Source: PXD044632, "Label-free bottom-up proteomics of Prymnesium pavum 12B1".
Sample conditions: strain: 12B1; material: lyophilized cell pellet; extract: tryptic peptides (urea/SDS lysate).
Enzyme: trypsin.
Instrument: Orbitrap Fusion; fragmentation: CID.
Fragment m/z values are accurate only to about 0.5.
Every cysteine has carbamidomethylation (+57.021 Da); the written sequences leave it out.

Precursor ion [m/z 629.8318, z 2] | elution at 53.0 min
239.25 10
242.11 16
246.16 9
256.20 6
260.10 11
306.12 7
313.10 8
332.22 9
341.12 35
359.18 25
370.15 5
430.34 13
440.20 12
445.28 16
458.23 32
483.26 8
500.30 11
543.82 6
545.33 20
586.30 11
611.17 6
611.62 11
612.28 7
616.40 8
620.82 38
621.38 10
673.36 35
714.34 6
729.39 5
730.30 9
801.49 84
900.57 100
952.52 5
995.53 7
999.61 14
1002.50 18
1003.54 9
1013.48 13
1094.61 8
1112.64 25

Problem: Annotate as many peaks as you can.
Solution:
y2 +VK	246.16
y4 +AL	430.34
y5 +D	545.33
y6 +Q	673.36
y7 +Q	801.49
y8 +V	900.57
y9 +V	999.61
y9^2	500.30
y10^2 +S	543.82
b3 +DGS	260.10
b4 +V	359.18
b5 +V	458.23
b6 +Q	586.30
b7 +Q	714.34
b10 +DAL	1013.48
b11 +V	1112.64
b3-H2O	242.11
b4-H2O	341.12
b5-H2O	440.20
b10-H2O	995.53
b11-H2O	1094.61
parent-H2O^2	620.82

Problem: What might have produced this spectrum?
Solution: DGSVVQQDALVK (99%)